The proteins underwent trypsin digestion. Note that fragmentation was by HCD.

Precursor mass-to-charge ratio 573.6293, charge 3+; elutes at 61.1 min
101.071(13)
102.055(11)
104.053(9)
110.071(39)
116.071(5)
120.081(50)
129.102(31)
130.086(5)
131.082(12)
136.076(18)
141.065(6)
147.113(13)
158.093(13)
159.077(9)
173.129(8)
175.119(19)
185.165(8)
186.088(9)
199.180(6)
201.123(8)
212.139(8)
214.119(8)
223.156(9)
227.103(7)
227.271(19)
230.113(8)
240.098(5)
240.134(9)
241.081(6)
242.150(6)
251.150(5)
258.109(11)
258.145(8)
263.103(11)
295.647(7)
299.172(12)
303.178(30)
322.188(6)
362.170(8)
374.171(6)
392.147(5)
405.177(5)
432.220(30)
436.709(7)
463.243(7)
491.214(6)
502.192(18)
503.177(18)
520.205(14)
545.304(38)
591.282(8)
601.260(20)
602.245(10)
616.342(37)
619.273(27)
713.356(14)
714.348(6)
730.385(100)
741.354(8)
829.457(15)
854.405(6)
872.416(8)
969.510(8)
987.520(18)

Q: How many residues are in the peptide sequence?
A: It contains 15 residues.

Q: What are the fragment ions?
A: [(101.071, "a1"), (102.055, "immonium E"), (120.081, "immonium F"), (131.082, "int(GT-CO)"), (141.065, "int(GT-H2O)"), (158.093, "y1-NH3"), (159.077, "int(GT)"), (173.129, "int(TV-CO)"), (175.119, "y1"), (186.088, "int(NA)"), (201.123, "int(TV)"), (214.119, "int(VN)"), (230.113, "a2"), (240.098, "b2-H2O"), (240.134, "int(GTV-H2O)"), (241.081, "b2-NH3"), (258.109, "b2"), (258.145, "int(GTV)"), (263.103, "int(FD)"), (299.172, "int(NAL)"), (303.178, "y2"), (362.170, "int(FDV)"), (392.147, "int(EFD)"), (405.177, "b3"), (432.220, "y3"), (491.214, "int(EFDV)"), (502.192, "b4-H2O"), (503.177, "b4-NH3"), (520.205, "b4"), (545.304, "y4"), (601.260, "b5-H2O"), (602.245, "b5-NH3"), (616.342, "y5"), (619.273, "b5"), (713.356, "y6-NH3"), (714.348, "b6-H2O"), (730.385, "y6"), (829.457, "y7"), (872.416, "b8-H2O"), (969.510, "y9-H2O"), (987.520, "y9")]

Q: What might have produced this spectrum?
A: QEFDVIGTVNALEQR
P(correct): 99%

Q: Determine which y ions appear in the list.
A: y1, y2, y3, y4, y5, y6, y7 and y9.

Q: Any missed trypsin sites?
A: Missed cleavages: none.

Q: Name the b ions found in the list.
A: b2, b3, b4 and b5.